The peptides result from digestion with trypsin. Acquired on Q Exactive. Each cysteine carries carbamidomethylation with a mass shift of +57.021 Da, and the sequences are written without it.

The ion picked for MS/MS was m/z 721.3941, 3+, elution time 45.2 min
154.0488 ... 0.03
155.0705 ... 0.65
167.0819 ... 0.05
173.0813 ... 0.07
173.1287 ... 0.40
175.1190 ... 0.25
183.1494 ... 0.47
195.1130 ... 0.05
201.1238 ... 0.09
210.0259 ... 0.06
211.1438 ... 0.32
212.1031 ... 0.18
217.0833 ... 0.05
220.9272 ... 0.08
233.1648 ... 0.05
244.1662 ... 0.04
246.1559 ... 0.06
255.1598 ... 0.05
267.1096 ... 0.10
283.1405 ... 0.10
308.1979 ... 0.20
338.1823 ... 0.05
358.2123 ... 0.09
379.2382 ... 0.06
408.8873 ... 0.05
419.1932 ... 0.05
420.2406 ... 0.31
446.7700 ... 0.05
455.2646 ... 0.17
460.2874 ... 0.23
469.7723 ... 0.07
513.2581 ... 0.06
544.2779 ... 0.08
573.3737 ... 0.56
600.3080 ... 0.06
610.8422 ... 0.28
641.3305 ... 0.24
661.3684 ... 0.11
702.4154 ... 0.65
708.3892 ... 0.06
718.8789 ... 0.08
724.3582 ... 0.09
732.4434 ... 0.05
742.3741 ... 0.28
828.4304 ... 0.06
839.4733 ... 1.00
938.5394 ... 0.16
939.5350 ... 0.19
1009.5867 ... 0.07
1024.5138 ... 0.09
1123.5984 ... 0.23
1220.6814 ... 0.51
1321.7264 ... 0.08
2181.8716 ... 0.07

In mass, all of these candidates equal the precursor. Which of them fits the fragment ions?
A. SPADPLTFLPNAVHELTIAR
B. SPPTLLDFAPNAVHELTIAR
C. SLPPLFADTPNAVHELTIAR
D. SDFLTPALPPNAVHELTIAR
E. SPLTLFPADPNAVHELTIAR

Candidate C. Tally of matched b and y ions: 12 for A, 12 for B, 16 for C, 12 for D and 12 for E.

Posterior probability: 99%
Ion assignments:
* 173.1287 = a2
* 175.1190 = y1
* 183.1494 = int. LP-CO
* 195.1130 = int. PP
* 201.1238 = b2
* 211.1438 = int. LP
* 212.1031 = int. PN
* 217.0833 = int. DT
* 246.1559 = y2
* 267.1096 = int. HE
* 283.1405 = int. PNA
* 308.1979 = int. LPP
* 358.2123 = int. PLF
* 420.2406 = y7++
* 455.2646 = int. PPLF
* 460.2874 = y4
* 469.7723 = y8++
* 544.2779 = int. PLFAD
* 573.3737 = y5
* 610.8422 = y11++
* 641.3305 = int. PPLFAD
* 661.3684 = y12++
* 702.4154 = y6
* 718.8789 = y13++
* 839.4733 = y7
* 938.5394 = y8
* 1009.5867 = y9
* 1220.6814 = y11
* 1321.7264 = y12